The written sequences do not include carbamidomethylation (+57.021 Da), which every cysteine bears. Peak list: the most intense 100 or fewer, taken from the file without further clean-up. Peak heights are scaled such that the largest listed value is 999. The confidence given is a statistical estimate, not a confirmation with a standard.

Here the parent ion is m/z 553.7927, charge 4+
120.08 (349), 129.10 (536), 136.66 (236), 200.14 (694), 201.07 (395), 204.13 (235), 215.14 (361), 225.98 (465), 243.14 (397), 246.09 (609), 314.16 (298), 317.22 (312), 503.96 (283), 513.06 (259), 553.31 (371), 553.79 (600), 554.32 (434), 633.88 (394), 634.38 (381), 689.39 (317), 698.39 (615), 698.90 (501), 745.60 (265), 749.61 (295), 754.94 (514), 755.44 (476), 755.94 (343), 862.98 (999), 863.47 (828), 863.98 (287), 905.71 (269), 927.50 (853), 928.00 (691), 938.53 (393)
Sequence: not identified
Observed mass: 2211.142 Da

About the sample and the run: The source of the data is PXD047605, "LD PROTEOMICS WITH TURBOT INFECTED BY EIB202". Source species: Scophthalmus maximus. Sample details: material: liver lipid droplets; time: 48 hours post-injection; treatment: PBS injection (control). Digestion protease: trypsin. Run on Q Exactive HF, fragmented with HCD.